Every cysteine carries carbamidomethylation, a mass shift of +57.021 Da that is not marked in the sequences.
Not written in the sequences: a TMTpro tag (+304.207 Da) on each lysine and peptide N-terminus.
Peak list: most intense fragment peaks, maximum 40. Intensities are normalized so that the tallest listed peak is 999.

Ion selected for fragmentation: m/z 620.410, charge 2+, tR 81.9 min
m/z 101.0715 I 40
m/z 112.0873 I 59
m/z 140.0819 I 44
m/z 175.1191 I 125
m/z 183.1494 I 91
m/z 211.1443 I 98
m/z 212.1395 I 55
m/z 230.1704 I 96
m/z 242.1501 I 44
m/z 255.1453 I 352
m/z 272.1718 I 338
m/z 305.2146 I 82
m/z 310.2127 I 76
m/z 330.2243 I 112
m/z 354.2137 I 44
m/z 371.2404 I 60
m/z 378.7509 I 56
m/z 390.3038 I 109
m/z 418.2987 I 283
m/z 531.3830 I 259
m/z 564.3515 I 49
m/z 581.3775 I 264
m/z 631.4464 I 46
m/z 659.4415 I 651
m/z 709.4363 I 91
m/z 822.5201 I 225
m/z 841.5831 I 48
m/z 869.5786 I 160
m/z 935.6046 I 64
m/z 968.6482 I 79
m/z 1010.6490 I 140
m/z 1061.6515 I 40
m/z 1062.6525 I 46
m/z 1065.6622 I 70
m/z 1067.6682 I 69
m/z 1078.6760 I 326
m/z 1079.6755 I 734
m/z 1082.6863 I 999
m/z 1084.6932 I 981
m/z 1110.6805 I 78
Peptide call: LLQPLVPR
Chance of being right: 99%
Chemical formula: C52[13C]7H103N13[15N]2O13 | Monoisotopic mass: 1238.8035 Da | Share of listed intensity explained: 48% | Bond coverage: 6 of 7 | Neutral mass: 1238.805 Da | Residues the ladder does not order: P4-L5
Matched peaks: y1 at 175.1191 | y2 at 272.1718 | y3 at 371.2404 | y5 at 581.3775 | y6 at 709.4363 | y7 at 822.5201 | b1 at 418.2987 | b2 at 531.3830 | b3 at 659.4415 | b5 at 869.5786 | b6 at 968.6482 | y2-NH3 at 255.1453 | y3-NH3 at 354.2137 | y5-NH3 at 564.3515 | a1 at 390.3038 | a3 at 631.4464 | a5 at 841.5831 | int PL-CO at 183.1494 | int PL at 211.1443 | int LQ at 242.1501 | int PLV at 310.2127 | Q immonium at 101.0715 | R-NH3 immonium at 112.0873 | whole tag at 305.2146

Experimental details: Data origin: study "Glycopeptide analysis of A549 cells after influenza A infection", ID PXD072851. Conditions of this sample: organism: Homo sapiens; influenza A virus; strain: A549; material: cells; fraction: F13. Proteins were proteolysed with trypsin. The fragments were produced by HCD.